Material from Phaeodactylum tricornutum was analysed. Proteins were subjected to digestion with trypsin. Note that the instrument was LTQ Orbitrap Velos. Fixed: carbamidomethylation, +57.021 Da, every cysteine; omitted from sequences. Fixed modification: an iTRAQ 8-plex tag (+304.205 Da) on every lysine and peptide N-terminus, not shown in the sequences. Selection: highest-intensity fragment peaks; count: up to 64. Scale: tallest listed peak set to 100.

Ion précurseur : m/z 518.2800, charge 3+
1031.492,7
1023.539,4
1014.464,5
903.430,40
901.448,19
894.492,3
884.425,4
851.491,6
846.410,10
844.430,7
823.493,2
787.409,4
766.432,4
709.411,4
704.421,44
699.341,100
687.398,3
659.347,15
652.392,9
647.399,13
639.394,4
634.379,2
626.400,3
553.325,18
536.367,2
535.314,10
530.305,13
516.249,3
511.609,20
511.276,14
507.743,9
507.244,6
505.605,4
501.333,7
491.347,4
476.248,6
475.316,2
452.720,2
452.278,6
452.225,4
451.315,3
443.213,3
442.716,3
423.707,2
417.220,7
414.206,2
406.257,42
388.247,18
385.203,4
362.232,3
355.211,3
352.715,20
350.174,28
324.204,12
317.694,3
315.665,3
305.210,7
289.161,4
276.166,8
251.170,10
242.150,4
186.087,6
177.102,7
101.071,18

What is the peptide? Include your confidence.
1. FTVGGQELQNR: high, 99%

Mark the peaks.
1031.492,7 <unassigned>
1023.539,4 <b7>
1014.464,5 <unassigned>
903.430,40 <unassigned>
901.448,19 <y8>
894.492,3 <b6>
884.425,4 <y8-NH3>
851.491,6 <unassigned>
846.410,10 <unassigned>
844.430,7 <y7>
823.493,2 <unassigned>
787.409,4 <y6>
766.432,4 <b5>
709.411,4 <b4>
704.421,44 <unassigned>
699.341,100 <unassigned>
687.398,3 <unassigned>
659.347,15 <y5>
652.392,9 <b3>
647.399,13 <unassigned>
639.394,4 <unassigned>
634.379,2 <b3-H2O>
626.400,3 <unassigned>
553.325,18 <b2>
536.367,2 <unassigned>
535.314,10 <b2-H2O>
530.305,13 <y4>
516.249,3 <unassigned>
511.609,20 <unassigned>
511.276,14 <unassigned>
507.743,9 <unassigned>
507.244,6 <unassigned>
505.605,4 <unassigned>
501.333,7 <unassigned>
491.347,4 <unassigned>
476.248,6 <unassigned>
475.316,2 <unassigned>
452.720,2 <unassigned>
452.278,6 <b1>
452.225,4 <unassigned>
451.315,3 <unassigned>
443.213,3 <unassigned>
442.716,3 <y8-NH3++>
423.707,2 <unassigned>
417.220,7 <y3>
414.206,2 <y7-NH3++>
406.257,42 <unassigned>
388.247,18 <unassigned>
385.203,4 <y6-H2O++>
362.232,3 <unassigned>
355.211,3 <unassigned>
352.715,20 <unassigned>
350.174,28 <unassigned>
324.204,12 <unassigned>
317.694,3 <unassigned>
315.665,3 <unassigned>
305.210,7 <tag ion>
289.161,4 <y2>
276.166,8 <unassigned>
251.170,10 <unassigned>
242.150,4 <unassigned>
186.087,6 <unassigned>
177.102,7 <unassigned>
101.071,18 <imm. Q>

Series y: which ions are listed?
y2, y3, y4, y5, y6, y7 and y8.

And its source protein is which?
Uncharacterized protein (PTTT1_LOCUS12409, A0A8J9SHY1), residues 10 to 20.